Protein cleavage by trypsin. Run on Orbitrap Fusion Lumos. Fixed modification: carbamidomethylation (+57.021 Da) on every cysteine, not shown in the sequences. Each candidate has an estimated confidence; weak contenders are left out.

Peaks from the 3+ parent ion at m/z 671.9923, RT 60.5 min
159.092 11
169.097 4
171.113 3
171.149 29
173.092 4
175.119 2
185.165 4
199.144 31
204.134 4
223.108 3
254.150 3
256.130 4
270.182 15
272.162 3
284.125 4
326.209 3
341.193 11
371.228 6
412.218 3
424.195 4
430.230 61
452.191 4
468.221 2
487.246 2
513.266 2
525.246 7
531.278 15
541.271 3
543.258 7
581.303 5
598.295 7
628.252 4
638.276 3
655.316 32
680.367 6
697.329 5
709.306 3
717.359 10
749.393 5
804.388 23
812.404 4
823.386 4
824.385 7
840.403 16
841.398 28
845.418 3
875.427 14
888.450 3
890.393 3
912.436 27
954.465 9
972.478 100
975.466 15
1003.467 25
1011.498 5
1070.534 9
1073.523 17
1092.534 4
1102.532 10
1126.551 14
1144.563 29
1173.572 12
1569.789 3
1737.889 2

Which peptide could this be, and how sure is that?
1) VLSSHGVCYVAWGGAEHGK, 99%

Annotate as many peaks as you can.
y2 204.134; y3 341.193; y5 541.271; y6 598.295; y7 655.316; y8 841.398; y9 912.436; y10 1011.498; b6 581.303; b7 680.367; b8 840.403; b9 1003.467; b10 1102.532; b11 1173.572; y8-H2O 823.386; a2 185.165; a8 812.404; a9 975.466; Imm-W 159.092
Likely interfering peptide: VVATPASWTPGEK/2 at m/z 671.85, with b2 199.144; b3 270.182; b4 371.228; y4 430.230; y5 531.278; y6 717.359; y7 804.388; y8 875.427; y9 972.478; y10 1073.523; y11 1144.563